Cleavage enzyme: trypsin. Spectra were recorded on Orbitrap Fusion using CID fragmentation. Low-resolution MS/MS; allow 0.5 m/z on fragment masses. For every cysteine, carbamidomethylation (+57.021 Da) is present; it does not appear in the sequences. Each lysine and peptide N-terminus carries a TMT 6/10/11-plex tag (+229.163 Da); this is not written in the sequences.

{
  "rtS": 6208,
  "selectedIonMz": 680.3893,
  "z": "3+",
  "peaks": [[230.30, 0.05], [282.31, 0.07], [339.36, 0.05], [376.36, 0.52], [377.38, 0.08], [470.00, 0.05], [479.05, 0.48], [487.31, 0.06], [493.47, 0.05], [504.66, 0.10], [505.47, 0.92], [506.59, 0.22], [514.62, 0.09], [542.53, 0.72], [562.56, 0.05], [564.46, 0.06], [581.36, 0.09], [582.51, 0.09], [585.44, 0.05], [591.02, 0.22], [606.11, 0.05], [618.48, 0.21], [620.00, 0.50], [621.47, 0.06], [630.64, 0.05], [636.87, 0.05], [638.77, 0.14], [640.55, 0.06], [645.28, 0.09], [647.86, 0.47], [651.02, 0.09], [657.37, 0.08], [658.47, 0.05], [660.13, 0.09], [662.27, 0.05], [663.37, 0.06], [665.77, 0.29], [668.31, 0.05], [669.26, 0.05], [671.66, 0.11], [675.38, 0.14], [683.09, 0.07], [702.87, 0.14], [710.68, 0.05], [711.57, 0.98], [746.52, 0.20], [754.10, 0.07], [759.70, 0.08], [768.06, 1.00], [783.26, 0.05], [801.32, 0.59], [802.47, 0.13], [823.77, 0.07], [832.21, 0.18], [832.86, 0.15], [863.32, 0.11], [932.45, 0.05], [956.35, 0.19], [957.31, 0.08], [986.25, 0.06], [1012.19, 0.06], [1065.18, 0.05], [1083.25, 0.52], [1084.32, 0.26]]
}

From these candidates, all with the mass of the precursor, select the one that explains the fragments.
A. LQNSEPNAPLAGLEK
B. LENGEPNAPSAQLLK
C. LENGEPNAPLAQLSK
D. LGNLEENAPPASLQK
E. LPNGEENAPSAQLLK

Choice A, LQNSEPNAPLAGLEK.

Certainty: confident
Fragment matches:
| m/z | ion |
|---|---|
| 376.36 | y1 |
| 377.38 | y1 M+1 |
| 479.05 | y7^2 |
| 487.31 | y2-H2O |
| 505.47 | y2 |
| 506.59 | y2 M+1 |
| 514.62 | y8^2 |
| 542.53 | b8^2 |
| 585.44 | b3 |
| 591.02 | b9^2 |
| 618.48 | y3 |
| 620.00 | y10^2 |
| 657.37 | y4-H2O |
| 675.38 | y4 |
| 683.09 | b11^2 |
| 711.57 | b12^2 |
| 746.52 | y5 |
| 768.06 | b13^2 |
| 801.32 | b5 |
| 802.47 | b5 M+1 |
| 832.86 | b14^2 |